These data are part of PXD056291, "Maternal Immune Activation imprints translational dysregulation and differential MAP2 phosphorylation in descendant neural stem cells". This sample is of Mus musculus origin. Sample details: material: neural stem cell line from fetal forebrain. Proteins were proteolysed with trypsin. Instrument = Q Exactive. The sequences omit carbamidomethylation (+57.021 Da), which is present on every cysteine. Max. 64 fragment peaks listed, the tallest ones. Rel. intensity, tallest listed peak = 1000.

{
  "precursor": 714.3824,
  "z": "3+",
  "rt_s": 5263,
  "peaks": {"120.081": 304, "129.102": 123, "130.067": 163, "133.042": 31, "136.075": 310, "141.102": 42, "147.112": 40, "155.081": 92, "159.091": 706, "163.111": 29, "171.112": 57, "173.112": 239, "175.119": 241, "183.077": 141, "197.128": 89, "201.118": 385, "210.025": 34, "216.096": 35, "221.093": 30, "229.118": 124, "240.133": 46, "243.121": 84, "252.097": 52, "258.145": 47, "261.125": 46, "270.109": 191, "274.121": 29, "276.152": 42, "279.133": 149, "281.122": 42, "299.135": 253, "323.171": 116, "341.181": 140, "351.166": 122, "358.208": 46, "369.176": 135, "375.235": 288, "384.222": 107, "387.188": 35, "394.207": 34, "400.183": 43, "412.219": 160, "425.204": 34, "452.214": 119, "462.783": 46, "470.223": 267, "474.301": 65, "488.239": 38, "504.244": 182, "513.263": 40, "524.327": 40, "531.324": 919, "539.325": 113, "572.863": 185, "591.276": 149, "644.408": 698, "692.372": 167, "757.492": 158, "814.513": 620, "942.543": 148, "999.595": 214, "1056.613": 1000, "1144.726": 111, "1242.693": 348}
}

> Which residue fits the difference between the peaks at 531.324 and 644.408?
Peak-to-peak difference 113.084; matches leucine or isoleucine (L/I), residue mass 113.084.

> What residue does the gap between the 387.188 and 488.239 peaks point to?
Observed difference: 101.051. Matching residue: threonine (T). Residue mass: 101.048.

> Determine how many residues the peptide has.
It has 21 residues.

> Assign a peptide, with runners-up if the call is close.
EASVTPSNLWGGQGLLGVSIR
Posterior probability: 0.99
Also possible: none in contention

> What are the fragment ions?
159.091: immonium W; 171.112: internal GL; 175.119: y(1); 183.077: b(2)-H2O; 240.133: internal ASV-H2O; 258.145: internal ASV; 270.109: b(3)-H2O; 281.122: internal PSN-H2O; 299.135: internal PSN; 358.208: y(3)-NH3; 369.176: b(4)-H2O; 375.235: y(3); 387.188: b(4); 400.183: internal TPSN; 412.219: internal PSNL; 462.783: y(9)-H2O++; 470.223: b(5)-H2O; 474.301: y(4); 488.239: b(5); 531.324: y(5); 644.408: y(6); 757.492: y(7); 814.513: y(8); 999.595: y(10); 1056.613: y(11); 1242.693: y(12)